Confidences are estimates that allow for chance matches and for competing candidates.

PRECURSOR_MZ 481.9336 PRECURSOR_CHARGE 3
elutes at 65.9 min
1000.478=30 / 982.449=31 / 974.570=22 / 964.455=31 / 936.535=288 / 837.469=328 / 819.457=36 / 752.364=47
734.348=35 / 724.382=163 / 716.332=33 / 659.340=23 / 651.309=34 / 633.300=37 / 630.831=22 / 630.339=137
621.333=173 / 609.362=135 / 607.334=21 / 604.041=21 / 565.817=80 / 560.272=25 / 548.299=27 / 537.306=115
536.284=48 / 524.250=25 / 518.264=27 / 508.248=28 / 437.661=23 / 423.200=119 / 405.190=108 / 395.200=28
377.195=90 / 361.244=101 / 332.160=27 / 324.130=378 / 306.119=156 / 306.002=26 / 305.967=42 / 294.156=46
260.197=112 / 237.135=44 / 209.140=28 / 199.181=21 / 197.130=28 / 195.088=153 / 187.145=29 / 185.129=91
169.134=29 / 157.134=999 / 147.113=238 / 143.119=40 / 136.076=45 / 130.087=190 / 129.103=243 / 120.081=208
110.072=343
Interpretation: AIEGHVLDTFTLK (very strong)
Modifications: none; Elemental formula: C66H106N16O20; Precursor mass error: +1.4 ppm; Intensity explained: 82%; Protein match: Phosphatidylethanolamine-binding regulatory protein (CD630_31670, Q181V7); Protein's organism: Clostridioides difficile; Residues the ladder does not order: A1-I2, T9-F10
Assigned peaks: imm(H) 110.07, imm(F) 120.08, y1-H2O 129.10, y1-NH3 130.09, y1 147.11, a2 157.13, b2 185.13, internal GH 195.09, internal HV-CO 209.14, internal HV 237.14, y2 260.20, internal GHV 294.16, internal EGH-H2O 306.12, internal EGH 324.13, y3 361.24, internal EGHV 423.20, b5 508.25, y9++ 537.31, y10++ 565.82, y5 609.36, y11-H2O++ 621.33, y11++ 630.34, y6 724.38, y7-H2O 819.46, y7 837.47, y8 936.54

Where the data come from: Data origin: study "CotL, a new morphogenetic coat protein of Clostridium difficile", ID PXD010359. Organism(s): Clostridioides difficile 630. The sample: strain: 630; material: spores; extract: total spore proteins, urea 8 M. The sample was digested using trypsin. Mass spectrometer: Q Exactive HF. Fragmentation method: HCD.